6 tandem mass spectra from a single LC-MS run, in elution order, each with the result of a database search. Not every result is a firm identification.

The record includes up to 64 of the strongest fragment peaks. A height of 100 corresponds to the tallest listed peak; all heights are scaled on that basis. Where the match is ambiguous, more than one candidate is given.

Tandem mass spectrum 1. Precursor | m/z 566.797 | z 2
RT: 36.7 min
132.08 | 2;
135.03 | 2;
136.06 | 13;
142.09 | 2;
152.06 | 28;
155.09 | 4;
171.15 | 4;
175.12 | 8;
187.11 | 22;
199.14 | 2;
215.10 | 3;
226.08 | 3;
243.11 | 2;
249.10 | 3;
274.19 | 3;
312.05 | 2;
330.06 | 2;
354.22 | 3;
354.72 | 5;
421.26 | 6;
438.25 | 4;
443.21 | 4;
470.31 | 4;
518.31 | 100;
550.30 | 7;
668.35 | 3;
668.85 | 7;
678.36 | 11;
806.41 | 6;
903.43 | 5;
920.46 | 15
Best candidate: no confident match

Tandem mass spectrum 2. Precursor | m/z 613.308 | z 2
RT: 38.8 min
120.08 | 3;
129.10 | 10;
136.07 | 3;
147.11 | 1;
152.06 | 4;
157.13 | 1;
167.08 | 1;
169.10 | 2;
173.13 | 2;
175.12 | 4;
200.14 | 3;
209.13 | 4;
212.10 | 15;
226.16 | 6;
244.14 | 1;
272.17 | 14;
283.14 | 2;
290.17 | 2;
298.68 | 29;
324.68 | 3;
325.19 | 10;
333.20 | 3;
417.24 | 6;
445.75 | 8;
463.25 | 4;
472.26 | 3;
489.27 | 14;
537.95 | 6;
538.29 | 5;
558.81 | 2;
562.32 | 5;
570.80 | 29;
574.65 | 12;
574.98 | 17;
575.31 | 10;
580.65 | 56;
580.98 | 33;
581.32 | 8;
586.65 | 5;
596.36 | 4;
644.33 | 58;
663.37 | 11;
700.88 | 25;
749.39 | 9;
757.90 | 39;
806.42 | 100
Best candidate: GGPLRT[Phospho]FLER 30%
Fragment annotation: 175.12: y1, 417.24: y3, 212.10: b3, 325.19: b4, 120.08: imm F

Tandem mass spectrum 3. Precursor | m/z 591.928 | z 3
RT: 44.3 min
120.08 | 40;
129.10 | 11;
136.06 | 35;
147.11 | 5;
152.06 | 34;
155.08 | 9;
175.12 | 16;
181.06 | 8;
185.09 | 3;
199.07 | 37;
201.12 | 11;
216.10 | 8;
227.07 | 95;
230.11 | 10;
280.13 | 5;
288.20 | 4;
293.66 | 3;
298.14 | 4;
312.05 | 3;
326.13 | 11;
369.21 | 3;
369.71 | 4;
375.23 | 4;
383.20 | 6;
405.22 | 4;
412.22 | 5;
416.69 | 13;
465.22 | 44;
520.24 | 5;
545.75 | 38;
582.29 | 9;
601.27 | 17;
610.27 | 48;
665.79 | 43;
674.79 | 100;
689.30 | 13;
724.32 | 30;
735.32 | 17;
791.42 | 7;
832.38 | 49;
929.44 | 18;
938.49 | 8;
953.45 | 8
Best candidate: TSSLT[Phospho]QFPPSQSEER 35%; TS[Phospho]SLTQFPPSQSEER 25%; TSS[Phospho]LTQFPPSQSEER 20%; T[Phospho]SSLTQFPPSQSEER 10%
Fragment annotation (best match): 175.12: y1, 520.24: y4, 735.32: y6, 832.38: y7, 416.69: y7 2+, 929.44: y8, 465.22: y8 2+, 120.08: imm F

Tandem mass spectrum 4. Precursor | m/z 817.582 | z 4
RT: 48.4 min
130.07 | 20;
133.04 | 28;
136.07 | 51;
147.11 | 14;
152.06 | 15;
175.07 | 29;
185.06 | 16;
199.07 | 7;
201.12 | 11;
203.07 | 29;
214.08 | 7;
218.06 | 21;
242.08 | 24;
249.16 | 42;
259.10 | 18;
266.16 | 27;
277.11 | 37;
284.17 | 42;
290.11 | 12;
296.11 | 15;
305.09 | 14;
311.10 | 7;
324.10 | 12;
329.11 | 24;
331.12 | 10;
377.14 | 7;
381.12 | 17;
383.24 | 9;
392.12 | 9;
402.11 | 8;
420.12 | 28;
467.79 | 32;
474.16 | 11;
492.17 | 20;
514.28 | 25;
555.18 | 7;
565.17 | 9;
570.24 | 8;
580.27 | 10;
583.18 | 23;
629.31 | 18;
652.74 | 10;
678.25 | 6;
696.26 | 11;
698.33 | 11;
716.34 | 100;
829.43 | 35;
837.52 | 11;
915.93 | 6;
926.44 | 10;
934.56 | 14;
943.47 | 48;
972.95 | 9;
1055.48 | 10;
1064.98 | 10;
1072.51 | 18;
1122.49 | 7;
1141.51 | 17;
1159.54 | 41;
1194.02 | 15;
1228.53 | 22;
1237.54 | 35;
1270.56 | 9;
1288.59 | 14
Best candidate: DSGC[Carbamidomethyl]YISSGNS[Phospho]DNGKEDLESENLSDMVHK 80%; DSGC[Carbamidomethyl]YISS[Phospho]GNSDNGKEDLESENLSDMVHK 15%
Fragment annotation (best match): 147.11: y1, 284.17: y2, 383.24: y3, 514.28: y4, 629.31: y5, 716.34: y6, 829.43: y7, 943.47: y8, 1072.51: y9, 1159.54: y10, 580.27: y10 2+, 1288.59: y11, 915.93: y16 2+, 972.95: y17 2+, 203.07: b2, 420.12: b4, 583.18: b5, 696.26: b6, 266.16: y2-H2O, 698.33: y6-H2O, 926.44: y8-NH3, 1055.48: y9-NH3, 1270.56: y11-H2O, 1064.98: y19-H3PO4 2+, 1194.02: y22-H3PO4 2+, 1237.54: y23-H3PO4 2+, 185.06: b2-H2O, 242.08: b3-H2O, 402.11: b4-H2O, 565.17: b5-H2O, 678.25: b6-H2O, 175.07: a2, 392.12: a4, 201.12: int IS, 218.06: int GC[Carbamidomethyl], 259.10: int SGN, 296.11: int C[Carbamidomethyl]Y-CO, 305.09: int SGC[Carbamidomethyl], 324.10: int C[Carbamidomethyl]Y, 331.12: int SEN, 381.12: int GC[Carbamidomethyl]Y, 133.04: imm C(cam), 136.07: imm Y

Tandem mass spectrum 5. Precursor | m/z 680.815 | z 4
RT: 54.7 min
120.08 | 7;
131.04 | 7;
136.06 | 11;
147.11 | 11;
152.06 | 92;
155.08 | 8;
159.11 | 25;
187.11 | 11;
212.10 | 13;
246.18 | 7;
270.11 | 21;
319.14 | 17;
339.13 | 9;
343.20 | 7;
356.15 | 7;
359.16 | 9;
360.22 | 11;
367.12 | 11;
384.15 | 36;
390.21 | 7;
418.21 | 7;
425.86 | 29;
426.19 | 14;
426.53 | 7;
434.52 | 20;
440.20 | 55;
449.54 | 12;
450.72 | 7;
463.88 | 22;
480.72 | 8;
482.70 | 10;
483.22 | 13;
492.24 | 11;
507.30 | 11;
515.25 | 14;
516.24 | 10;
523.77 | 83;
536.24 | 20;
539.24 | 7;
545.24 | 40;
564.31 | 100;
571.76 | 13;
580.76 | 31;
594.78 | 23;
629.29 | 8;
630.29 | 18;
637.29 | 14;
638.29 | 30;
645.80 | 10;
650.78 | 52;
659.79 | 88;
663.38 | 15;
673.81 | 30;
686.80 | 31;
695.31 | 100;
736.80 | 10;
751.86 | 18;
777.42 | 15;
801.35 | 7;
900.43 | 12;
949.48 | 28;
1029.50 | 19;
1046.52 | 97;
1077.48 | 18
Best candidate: unidentified

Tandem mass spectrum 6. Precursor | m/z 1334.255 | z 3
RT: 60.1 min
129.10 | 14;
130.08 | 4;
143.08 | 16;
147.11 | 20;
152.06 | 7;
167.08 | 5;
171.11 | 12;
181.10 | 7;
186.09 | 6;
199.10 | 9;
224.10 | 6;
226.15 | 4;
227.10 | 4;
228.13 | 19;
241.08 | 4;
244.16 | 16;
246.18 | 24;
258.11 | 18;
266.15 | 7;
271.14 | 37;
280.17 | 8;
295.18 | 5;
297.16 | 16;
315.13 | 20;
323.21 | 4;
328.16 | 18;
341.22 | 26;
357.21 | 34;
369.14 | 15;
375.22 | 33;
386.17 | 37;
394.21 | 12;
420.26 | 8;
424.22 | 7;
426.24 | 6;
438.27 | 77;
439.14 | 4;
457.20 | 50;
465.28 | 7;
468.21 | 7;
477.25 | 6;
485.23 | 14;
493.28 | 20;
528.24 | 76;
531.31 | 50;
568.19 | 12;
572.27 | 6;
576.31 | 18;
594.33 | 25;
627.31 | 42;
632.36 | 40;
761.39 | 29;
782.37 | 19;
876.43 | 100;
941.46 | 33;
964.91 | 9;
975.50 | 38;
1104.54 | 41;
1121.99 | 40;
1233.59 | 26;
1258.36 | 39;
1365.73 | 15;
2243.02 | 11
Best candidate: not identified

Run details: Species: Homo sapiens. Sample details: material: cancer cell line. Proteolytic enzyme: trypsin. Recorded on Q Exactive Plus.